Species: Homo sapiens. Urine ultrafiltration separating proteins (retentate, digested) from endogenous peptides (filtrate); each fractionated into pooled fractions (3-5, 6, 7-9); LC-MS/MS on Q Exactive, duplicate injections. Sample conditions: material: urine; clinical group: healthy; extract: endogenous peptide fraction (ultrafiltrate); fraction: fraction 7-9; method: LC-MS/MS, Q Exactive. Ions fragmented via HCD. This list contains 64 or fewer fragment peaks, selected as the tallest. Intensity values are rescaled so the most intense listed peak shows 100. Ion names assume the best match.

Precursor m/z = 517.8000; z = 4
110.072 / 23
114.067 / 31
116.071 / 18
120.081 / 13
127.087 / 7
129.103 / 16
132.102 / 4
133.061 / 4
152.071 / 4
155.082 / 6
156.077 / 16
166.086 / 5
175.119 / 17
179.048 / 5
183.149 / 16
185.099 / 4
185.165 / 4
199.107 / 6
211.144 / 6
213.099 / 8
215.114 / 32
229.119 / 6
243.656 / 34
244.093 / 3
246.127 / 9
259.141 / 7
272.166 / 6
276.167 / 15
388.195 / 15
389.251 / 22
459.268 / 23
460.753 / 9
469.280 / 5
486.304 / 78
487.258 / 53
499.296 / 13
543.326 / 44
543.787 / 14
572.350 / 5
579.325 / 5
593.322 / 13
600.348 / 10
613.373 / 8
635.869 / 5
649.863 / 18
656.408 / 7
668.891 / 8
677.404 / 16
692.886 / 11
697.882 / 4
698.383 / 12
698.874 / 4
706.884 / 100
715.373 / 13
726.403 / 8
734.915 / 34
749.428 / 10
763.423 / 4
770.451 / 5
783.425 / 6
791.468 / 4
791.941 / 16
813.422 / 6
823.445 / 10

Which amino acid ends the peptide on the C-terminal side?
Residue: arginine (R).

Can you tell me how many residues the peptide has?
Residues: 19.

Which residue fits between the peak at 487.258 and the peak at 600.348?
It works out to 113.090, which fits leucine or isoleucine (L/I) (residue mass 113.084).

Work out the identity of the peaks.
mz,ion
706.884,b13^2
486.304,y4
487.258,b5
543.326,y5
243.656,y4^2
734.915,y13^2
459.268,a5
389.251,y3
649.863,b12^2
175.119,y1
677.404,y12^2
791.941,b15^2
183.149,internal PI-28
276.167,y2
388.195,b4
543.787,b10^2
715.373,b7
593.322,b11^2
600.348,b6
726.403,y13-17^2
613.373,y11^2
668.891,y12-17^2
259.141,y2-17
656.408,y6
127.087,internal GP-28
272.166,y5^2
229.119,internal ID
155.082,internal GP
211.144,internal PI
783.425,b15-17^2
572.350,a6
469.280,y4-17
770.451,y7
697.882,b13-18^2
763.423,b14^2
244.093,internal DQ

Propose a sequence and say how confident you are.
RSGSVIDQSRVLNLGPITR
Certainty: 0.99

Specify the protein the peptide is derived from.
Uromodulin (UMOD, P07911), residues 588 to 606.